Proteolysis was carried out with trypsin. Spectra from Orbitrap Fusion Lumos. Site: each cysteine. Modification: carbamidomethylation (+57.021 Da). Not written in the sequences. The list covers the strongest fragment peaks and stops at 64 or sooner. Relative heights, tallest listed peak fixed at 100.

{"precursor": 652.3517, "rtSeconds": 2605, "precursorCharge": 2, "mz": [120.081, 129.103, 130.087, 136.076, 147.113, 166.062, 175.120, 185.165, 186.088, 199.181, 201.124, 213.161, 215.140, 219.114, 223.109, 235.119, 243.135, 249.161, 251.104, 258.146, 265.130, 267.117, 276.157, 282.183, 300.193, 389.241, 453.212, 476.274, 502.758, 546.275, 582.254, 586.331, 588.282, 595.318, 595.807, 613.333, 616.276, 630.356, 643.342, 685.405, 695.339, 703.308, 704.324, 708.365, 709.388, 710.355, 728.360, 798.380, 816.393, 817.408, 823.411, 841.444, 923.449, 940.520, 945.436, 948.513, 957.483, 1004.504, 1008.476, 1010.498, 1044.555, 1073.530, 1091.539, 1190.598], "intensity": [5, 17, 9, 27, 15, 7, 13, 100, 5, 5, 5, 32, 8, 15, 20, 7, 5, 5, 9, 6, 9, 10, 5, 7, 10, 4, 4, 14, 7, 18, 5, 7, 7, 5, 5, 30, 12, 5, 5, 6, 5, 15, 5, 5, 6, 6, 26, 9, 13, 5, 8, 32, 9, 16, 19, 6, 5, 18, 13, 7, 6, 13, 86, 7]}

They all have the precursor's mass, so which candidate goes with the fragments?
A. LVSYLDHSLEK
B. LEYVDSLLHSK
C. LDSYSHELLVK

Answer: A (LVSYLDHSLEK). The number of matched b and y ions is 14 for A, 4 for B and 5 for C.

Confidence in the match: 99%
Assignments: 129.10 -> y1-H2O, 130.09 -> y1-NH3, 136.08 -> imm(Y), 147.11 -> y1, 185.17 -> a2, 201.12 -> internal SL, 213.16 -> b2, 215.14 -> internal LE-CO, 223.11 -> internal SY-CO, 243.14 -> internal LE, 251.10 -> internal SY, 258.15 -> y2-H2O, 276.16 -> y2, 282.18 -> b3-H2O, 300.19 -> b3, 389.24 -> y3, 453.21 -> internal LDHS, 476.27 -> y4, 502.76 -> y8++, 546.28 -> y9++, 595.32 -> y5-H2O, 595.81 -> y10++, 613.33 -> y5, 643.34 -> precursor-H2O++, 710.36 -> y6-H2O, 728.36 -> y6, 841.44 -> y7, 1004.50 -> y8, 1073.53 -> y9-H2O, 1091.54 -> y9